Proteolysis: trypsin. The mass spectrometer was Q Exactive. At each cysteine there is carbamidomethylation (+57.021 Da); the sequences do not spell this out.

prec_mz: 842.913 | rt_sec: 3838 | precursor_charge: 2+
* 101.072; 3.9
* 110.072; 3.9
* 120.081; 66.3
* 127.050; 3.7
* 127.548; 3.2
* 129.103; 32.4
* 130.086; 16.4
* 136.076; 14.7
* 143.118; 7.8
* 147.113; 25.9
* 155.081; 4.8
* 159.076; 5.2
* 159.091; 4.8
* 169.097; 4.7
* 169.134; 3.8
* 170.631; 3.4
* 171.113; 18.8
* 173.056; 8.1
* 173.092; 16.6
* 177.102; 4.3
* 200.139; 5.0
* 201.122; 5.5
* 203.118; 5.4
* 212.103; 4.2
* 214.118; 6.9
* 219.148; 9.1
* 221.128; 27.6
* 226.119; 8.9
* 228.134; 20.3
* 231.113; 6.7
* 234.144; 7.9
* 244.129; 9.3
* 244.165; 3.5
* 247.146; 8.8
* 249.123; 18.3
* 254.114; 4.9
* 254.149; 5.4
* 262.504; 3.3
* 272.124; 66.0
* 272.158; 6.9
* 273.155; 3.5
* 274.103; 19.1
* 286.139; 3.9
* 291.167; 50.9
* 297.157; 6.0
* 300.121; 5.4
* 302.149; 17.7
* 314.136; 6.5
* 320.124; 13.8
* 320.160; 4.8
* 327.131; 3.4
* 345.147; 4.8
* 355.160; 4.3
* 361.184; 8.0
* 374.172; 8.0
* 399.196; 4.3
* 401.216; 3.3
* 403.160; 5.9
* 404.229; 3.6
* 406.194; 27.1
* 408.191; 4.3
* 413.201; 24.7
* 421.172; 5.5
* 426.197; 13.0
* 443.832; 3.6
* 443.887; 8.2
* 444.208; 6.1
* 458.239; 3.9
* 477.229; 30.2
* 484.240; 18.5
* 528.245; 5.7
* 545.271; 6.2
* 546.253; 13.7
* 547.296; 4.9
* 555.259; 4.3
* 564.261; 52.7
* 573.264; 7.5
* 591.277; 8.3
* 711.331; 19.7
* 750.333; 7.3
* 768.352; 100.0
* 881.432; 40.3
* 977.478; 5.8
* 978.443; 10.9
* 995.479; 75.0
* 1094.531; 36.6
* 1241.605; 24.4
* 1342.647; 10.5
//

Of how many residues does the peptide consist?
Peptide length = 17 residues.

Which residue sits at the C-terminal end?
Lysine [K].

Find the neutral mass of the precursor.
1683.811 Da = 2 × (m/z − 1.00728).

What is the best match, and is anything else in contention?
* GDVATFVNLGFSADGSK 99%

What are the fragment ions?
120.081 Imm-F, 129.103 y1-H2O, 130.086 y1-NH3, 143.118 VA-CO internal, 147.113 y1, 155.081 AT-H2O internal, 159.076 SA internal, 171.113 VA internal, 173.056 b2, 173.092 AT internal, 200.139 NL-CO internal, 214.118 VN internal, 219.148 FV-CO internal, 221.128 TF-CO internal, 228.134 NL internal, 231.113 TF-H2O internal, 234.144 y2, 244.129 a3, 247.146 FV internal, 249.123 TF internal, 254.114 b3-H2O, 254.149 VAT-H2O internal, 272.124 b3, 272.158 VAT internal, 273.155 y3-H2O, 274.103 SAD internal, 286.139 DVA internal, 291.167 y3, 302.149 ATF-H2O internal, 320.160 ATF internal, 361.184 FVN internal, 406.194 y4, 421.172 FSAD internal, 426.197 b5-H2O, 444.208 b5, 477.229 y5, 546.253 y6-H2O, 564.261 y6, 573.264 b6-H2O, 591.277 b6, 711.331 y7, 750.333 y8-H2O, 768.352 y8, 881.432 y9, 977.478 y10-H2O, 978.443 y10-NH3, 995.479 y10, 1241.605 y12

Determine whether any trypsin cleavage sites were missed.
It has none.

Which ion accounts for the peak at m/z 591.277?
m/z 591.277 corresponds to b6, i.e. the first 6 residues (GDVATF), charge 1+.

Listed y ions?
y1, y2, y3, y4, y5, y6, y7, y8, y9, y10 and y12.